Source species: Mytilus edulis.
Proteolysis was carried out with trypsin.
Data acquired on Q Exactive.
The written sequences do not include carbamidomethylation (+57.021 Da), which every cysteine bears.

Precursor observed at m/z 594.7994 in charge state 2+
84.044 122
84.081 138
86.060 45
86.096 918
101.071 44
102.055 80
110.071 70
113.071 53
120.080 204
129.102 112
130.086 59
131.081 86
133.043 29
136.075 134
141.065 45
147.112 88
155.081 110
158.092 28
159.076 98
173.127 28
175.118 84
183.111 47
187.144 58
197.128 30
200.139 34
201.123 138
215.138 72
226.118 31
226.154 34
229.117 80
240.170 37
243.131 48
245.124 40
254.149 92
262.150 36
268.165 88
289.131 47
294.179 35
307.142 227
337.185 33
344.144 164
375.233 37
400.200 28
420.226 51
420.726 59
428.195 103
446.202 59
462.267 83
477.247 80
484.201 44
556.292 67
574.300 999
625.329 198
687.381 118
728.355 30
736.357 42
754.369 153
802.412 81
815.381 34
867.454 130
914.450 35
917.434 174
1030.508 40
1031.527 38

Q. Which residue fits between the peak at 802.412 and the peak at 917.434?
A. The residue mass of aspartate (D) is 115.027, which matches the gap of 115.022.

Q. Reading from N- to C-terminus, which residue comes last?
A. The residue is lysine (K).

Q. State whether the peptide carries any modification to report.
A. Nope.

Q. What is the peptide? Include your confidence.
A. {"GTLDDIPGLCK": "99%"}

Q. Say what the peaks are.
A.
* 84.081 = immonium K-NH3
* 86.096 = immonium L/I
* 129.102 = y1-H2O
* 130.086 = y1-NH3
* 131.081 = a2
* 133.043 = immonium C(cam)
* 141.065 = b2-H2O
* 147.112 = y1
* 155.081 = int PG
* 159.076 = b2
* 187.144 = int TL-CO
* 197.128 = int TL-H2O
* 201.123 = int LD-CO
* 215.138 = int TL
* 229.117 = int LD
* 254.149 = b3-H2O
* 268.165 = int IPG
* 289.131 = y2-H2O
* 307.142 = y2
* 344.144 = int LDD
* 420.226 = y3
* 428.195 = int PGLC
* 477.247 = y4
* 484.201 = b5-H2O
* 574.300 = y5
* 687.381 = y6
* 802.412 = y7
* 917.434 = y8

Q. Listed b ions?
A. b2.